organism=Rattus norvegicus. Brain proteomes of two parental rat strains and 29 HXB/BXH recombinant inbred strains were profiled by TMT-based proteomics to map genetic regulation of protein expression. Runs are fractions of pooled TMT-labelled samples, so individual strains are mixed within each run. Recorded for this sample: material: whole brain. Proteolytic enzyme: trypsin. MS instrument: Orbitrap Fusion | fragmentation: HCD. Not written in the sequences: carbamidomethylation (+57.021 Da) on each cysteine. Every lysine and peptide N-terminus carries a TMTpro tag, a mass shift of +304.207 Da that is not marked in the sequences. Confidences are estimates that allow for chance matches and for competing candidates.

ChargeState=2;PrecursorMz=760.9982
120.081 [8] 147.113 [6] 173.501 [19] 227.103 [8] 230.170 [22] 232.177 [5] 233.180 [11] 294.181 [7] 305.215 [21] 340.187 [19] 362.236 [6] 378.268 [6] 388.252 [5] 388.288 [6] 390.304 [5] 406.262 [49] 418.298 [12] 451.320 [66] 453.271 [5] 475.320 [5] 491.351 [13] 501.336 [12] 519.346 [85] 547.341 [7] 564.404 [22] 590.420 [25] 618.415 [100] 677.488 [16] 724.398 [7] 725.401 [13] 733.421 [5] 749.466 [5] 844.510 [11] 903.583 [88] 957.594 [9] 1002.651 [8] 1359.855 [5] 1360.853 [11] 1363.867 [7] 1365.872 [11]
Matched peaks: y1 +K (451.32) | y2 +I (564.40) | y3 +L (677.49) | y5 +PE (903.58) | y6 +V (1002.65) | b1 +T (406.26) | b2 +L (519.35) | b3 +V (618.42) | b5 +PE (844.51) | b6 +L (957.59) | b2-H2O (501.34) | a1 (378.27) | a2 (491.35) | a3 (590.42) | int(PE) (227.10) | int(PEL) (340.19) | int(PELI) (453.27) | intact tag (305.22)
Possible sequences:
  TLVPELIK	almost certain, 99%
PTMs: only the fixed ones | Monoisotopic mass: 1519.9835 Da | Precursor mass error: -1.1 ppm | Explained intensity: 75% | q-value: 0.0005 | Protein: Methylmalonyl-CoA mutase, mitochondrial (Mmut, D3ZKG1) | Observed mass: 1519.982 Da | Stretches of unproven order: P4-E5